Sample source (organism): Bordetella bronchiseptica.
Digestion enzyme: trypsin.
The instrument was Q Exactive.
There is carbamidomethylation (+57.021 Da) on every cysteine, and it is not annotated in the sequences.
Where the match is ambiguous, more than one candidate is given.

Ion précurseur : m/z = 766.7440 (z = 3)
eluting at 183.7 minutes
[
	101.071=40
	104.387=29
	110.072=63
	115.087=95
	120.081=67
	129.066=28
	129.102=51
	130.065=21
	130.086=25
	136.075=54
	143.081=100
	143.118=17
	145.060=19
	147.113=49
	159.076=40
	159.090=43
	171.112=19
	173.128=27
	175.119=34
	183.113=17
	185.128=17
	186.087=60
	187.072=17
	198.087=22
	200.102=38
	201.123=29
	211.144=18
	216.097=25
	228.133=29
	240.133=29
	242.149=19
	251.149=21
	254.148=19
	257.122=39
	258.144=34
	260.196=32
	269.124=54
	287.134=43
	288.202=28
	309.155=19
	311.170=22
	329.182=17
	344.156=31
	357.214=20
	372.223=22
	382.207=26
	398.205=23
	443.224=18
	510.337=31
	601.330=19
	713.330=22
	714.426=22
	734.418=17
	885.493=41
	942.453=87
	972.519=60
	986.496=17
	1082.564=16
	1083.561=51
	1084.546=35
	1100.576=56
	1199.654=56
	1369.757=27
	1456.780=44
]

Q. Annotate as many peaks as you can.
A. 101.071 (immonium Q), 110.072 (immonium H), 115.087 (a2), 120.081 (immonium F), 129.066 (int AG), 129.102 (y1-18), 130.086 (y1-17), 143.081 (b2), 143.118 (int GL-28), 145.060 (int GS), 147.113 (y1), 159.076 (int SA), 171.112 (int GL), 173.128 (int SL-28), 183.113 (int SL-18), 186.087 (int GQ), 198.087 (int QS-18), 200.102 (b3), 201.123 (int SL), 216.097 (int QS), 228.133 (int QV), 240.133 (int GSL-18), 251.149 (int HI), 257.122 (int AGQ), 258.144 (int GSL), 260.196 (y2), 269.124 (b4-18), 287.134 (b4), 329.182 (int AGSL), 344.156 (int SAGQ), 357.214 (int VSGL), 382.207 (b5-18), 510.337 (y4), 714.426 (y6), 885.493 (y8), 972.519 (y9), 986.496 (b12), 1083.561 (y10-17), 1100.576 (y10), 1199.654 (y11), 1369.757 (y13), 1456.780 (y14)

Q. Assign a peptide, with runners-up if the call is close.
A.
1. AAGSLSAGQVSGLVQSGNGFHILK (near certain)

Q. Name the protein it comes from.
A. Chaperone SurA (surA, Q7WG19), residues 298 to 321.